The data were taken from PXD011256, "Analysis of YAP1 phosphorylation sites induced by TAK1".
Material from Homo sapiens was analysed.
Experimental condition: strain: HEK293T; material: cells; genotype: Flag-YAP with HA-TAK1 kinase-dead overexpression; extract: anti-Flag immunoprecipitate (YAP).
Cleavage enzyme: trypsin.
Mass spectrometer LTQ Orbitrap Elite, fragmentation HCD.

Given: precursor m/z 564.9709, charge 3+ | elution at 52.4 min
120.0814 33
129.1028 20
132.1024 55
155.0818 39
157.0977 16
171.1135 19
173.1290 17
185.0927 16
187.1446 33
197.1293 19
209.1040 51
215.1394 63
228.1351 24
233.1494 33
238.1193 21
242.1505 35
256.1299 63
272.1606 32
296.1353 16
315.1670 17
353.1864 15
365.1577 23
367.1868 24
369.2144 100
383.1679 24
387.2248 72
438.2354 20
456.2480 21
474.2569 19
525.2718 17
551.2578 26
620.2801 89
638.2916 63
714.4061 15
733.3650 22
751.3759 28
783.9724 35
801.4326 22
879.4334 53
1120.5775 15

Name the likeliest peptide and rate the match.
1. AHSSPASLQLGAVSPGTL (confident, 99%)

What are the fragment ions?
132.1024: y1
233.1494: y2
387.2248: y4
474.2569: y5
209.1040: b2
296.1353: b3
383.1679: b4
551.2578: b6
638.2916: b7
751.3759: b8
879.4334: b9
525.2718: b11²⁺
1120.5775: b12
215.1394: y2-H2O
272.1606: y3-H2O
369.2144: y4-H2O
456.2480: y5-H2O
365.1577: b4-H2O
620.2801: b7-H2O
733.3650: b8-H2O
367.1868: b8-H2O²⁺
155.0818: internal PG
157.0977: internal SP-CO
171.1135: internal LG
185.0927: internal SP
228.1351: internal GAV
238.1193: internal SPA-H2O
242.1505: internal LQ
256.1299: internal SPA
315.1670: internal GAVS

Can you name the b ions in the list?
b2, b3, b4, b6, b7, b8, b9, b11 and b12.

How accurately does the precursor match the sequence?
Compared with the calculated m/z (564.9687), the error amounts to +3.9 ppm.

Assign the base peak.
m/z 369.2144 corresponds to y4-H2O, i.e. the last 4 residues (PGTL), charge 1+ after loss of water.

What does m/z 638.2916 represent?
Identity of m/z 638.2916: b7 - the first 7 residues (AHSSPAS), charge 1+.